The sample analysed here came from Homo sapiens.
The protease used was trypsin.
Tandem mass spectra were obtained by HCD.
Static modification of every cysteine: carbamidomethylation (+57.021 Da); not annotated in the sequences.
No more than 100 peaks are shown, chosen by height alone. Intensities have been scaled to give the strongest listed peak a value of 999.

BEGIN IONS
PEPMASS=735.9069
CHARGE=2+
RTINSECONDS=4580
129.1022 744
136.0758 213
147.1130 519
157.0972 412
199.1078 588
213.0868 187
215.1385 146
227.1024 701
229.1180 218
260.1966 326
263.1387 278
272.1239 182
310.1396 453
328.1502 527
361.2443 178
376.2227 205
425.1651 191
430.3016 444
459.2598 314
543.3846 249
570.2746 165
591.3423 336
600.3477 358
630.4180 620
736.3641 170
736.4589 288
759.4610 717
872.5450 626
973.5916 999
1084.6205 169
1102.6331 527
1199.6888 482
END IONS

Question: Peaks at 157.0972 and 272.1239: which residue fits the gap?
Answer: The peaks are 115.0267 apart, matching aspartate (D) with residue mass 115.0269.

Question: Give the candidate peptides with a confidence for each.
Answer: {"(+43.01)-LDPETLESLGLIK": "very strong, 99%"}

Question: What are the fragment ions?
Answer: {"147.1130": "y1", "260.1966": "y2", "430.3016": "y4", "543.3846": "y5", "630.4180": "y6", "759.4610": "y7", "872.5450": "y8", "973.5916": "y9", "1102.6331": "y10", "1199.6888": "y11", "600.3477": "y11++", "157.0972": "b1", "272.1239": "b2", "1084.6205": "y10-H2O", "591.3423": "y11-H2O++", "129.1022": "a1", "199.1078": "internal PE-CO", "213.0868": "internal DP", "215.1385": "internal TL", "227.1024": "internal PE", "310.1396": "internal PET-H2O", "328.1502": "internal PET", "570.2746": "internal PETLE"}

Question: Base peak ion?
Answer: The peak at m/z 973.5916 belongs to y9, i.e. the last 9 residues (TLESLGLIK), charge 1+.

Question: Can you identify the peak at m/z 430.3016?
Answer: m/z: 430.3016 | Ion: y4 | Description: the last 4 residues (GLIK), charge 1+

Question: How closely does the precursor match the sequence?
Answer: Expected m/z 735.9061; deviation +1.0 ppm.